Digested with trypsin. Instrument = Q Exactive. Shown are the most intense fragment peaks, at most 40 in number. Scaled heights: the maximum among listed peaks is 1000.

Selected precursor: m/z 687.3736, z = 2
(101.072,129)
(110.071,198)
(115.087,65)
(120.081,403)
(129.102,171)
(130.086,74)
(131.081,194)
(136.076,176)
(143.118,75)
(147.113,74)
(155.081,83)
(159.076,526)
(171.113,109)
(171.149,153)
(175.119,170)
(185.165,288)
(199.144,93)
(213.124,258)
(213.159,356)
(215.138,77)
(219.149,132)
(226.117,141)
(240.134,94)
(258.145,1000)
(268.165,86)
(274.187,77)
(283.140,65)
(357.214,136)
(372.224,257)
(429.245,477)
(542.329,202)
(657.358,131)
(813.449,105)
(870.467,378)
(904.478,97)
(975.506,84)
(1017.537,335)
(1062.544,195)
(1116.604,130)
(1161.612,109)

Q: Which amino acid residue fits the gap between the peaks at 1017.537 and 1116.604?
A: Observed difference: 99.067. Matching residue: valine (V). Residue mass: 99.068.

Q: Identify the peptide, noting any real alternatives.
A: SAVVFGGVDIGPQK (confidence 99%)

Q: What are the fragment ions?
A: 101.072 (immonium Q), 120.081 (immonium F), 129.102 (y1-H2O), 130.086 (y1-NH3), 131.081 (a2), 143.118 (int(AV-CO)), 147.113 (y1), 155.081 (int(GP)), 159.076 (b2), 171.113 (int(AV)), 171.149 (int(VV-CO)), 199.144 (int(VV)), 226.117 (int(PQ)), 240.134 (b3-H2O), 258.145 (b3), 268.165 (int(IGP)), 283.140 (int(GPQ)), 357.214 (b4), 372.224 (y3), 429.245 (y4), 542.329 (y5), 657.358 (y6), 813.449 (y8), 870.467 (y9), 1017.537 (y10), 1116.604 (y11)
Probable second peptide in the scan: VLVSASTLEAEVR, charge 2, m/z 687.39; its peaks: 175.119 (y1), 213.159 (b2), 274.187 (y2), 904.478 (y8), 975.506 (y9), 1062.544 (y10), 1161.612 (y11)